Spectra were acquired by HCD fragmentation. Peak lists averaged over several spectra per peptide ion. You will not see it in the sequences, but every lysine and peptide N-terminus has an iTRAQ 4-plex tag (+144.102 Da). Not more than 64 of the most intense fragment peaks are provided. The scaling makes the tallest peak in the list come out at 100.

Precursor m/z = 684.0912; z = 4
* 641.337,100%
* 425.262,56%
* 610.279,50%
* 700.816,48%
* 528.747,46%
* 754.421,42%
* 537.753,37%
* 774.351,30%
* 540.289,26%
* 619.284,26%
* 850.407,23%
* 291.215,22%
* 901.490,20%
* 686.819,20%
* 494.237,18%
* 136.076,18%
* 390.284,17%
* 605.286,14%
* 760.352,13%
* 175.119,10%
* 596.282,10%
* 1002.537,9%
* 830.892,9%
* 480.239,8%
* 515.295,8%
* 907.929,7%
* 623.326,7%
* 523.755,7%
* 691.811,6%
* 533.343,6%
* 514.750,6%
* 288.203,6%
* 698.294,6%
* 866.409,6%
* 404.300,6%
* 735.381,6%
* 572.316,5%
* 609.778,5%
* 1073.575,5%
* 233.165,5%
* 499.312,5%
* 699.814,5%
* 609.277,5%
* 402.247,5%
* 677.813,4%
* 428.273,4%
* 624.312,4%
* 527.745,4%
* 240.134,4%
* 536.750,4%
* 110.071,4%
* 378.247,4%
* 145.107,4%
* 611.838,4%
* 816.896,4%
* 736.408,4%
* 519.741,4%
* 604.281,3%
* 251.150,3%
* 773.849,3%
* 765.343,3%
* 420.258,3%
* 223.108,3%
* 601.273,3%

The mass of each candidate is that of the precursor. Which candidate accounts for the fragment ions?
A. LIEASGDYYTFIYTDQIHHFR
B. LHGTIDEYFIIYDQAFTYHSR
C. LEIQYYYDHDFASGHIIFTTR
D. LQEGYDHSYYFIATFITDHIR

D, LQEGYDHSYYFIATFITDHIR.

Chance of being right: 0.99
Ion assignments:
110.071 → imm H
136.076 → imm Y
145.107 → whole tag
175.119 → y1
251.150 → int(HI)
288.203 → y2
425.262 → y3
494.237 → b7^2
515.295 → b3
528.747 → b8-H2O^2
537.753 → b8^2
540.289 → y4
572.316 → b4
610.279 → b9-H2O^2
619.284 → b9^2
623.326 → y5-H2O
624.312 → y5-NH3
641.337 → y5
691.811 → b10-H2O^2
700.816 → b10^2
735.381 → b5
736.408 → y6-H2O
754.421 → y6
765.343 → b11-H2O^2
774.351 → b11^2
830.892 → b12^2
850.407 → b6
866.409 → b13^2
901.490 → y7
907.929 → b14-H2O^2
1002.537 → y8
1073.575 → y9